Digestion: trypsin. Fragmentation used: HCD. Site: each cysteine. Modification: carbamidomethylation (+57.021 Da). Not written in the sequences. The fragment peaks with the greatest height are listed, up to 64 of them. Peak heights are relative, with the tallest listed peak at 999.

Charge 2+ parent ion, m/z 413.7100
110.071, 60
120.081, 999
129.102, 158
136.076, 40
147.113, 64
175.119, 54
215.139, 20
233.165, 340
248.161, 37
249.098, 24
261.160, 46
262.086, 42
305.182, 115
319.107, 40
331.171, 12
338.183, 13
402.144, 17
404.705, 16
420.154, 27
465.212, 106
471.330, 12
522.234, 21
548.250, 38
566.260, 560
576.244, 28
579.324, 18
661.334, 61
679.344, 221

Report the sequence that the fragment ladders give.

The precursor sits at m/z 413.7100 with charge 2+, so the neutral mass is 825.405 Da.

y series, read from the C-terminus, beginning at water plus a proton (19.018):
y1 147.113: +128.095 = K
y2 248.161: +101.048 = T
y3 305.182: +57.021 = G
y4 465.212: +160.030 = C(+57.02)
y5 566.260: +101.048 = T
y6 679.344: +113.084 = L/I
Whole peptide (MH+) minus the last y ion: 147.07 = F

b series, N-terminal end first, starting from the mass of a proton (1.007):
b2 261.160: +260.153 = maybe F + L/I; order not shown
b4 522.234: +261.074 = maybe C(+57.02) + T, or M(+15.99) + N; order not shown
The whole peptide (MH+ - H2O) lies 286.17 above the last b ion, matching a gap of unknown composition

The matched peptide is FLTCGTK, calculated mass 825.405 Da. Telling L from I takes more than these masses.

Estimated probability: 0.99
Explained peaks:
  120.081 immonium F
  566.260 y5
  233.165 a2
  679.344 y6
  129.102 y1-18
  305.182 y3
  465.212 y4
  147.113 y1
  661.334 y6-18
  261.160 b2
  262.086 int. TC
  319.107 int. TCG
  548.250 y5-18
  248.161 y2
  420.154 int. TCGT
  522.234 b4
  215.139 int. LT
  404.705 parent-18^2
  331.171 y6-18^2